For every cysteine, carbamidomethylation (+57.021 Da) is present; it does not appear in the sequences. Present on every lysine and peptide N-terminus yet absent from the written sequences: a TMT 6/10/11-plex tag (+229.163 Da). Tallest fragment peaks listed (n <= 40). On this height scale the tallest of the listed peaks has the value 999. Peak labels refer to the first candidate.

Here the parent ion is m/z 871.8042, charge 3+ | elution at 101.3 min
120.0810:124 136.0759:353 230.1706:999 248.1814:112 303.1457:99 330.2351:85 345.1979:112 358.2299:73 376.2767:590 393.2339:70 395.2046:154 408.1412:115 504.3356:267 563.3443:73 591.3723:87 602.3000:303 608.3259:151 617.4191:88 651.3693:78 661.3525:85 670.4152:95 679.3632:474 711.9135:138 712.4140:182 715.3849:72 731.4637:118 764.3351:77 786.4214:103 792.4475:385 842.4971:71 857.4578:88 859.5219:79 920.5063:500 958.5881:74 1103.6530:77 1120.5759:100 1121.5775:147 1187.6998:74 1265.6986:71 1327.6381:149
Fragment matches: immonium Y (136.0759) | intact tag (230.1706) | y(1) (376.2767) | b(1) (393.2339) | internal-YED (408.1412) | y(2) (504.3356) | b(4) (608.3259) | y(3) (617.4191) | a(5) (651.3693) | b(5)-H2O (661.3525) | b(5) (679.3632) | y(4) (731.4637) | b(6) (792.4475) | y(5)-NH3 (842.4971) | y(5) (859.5219) | b(7) (920.5063) | y(6) (958.5881) | y(9) (1187.6998) | b(10) (1327.6381)
Sequences that fit:
1. YAGSALQYEDVGTAVQNLQK, 0.99
Modified residues: only the fixed ones | Chemical formula: C110[13C]8H187N27[15N]2O37 | Calculated monoisotopic mass: 2612.3852 Da | Precursor mass error: +2.1 ppm | Share of listed intensity explained: 67% | Protein match: Vacuolar protein sorting-associated protein VTA1 homolog (Vta1, Q9CR26) | Taxon: Mus musculus

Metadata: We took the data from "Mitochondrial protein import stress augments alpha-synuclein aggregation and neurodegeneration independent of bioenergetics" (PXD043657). The biological source of the sample is Mus musculus. Recorded for this sample: material: spinal cord, Triton X-100 insoluble fraction; extract: 0.5% Triton X-100 insoluble fraction. Cleaved with trypsin. Source instrument: Orbitrap Fusion Lumos.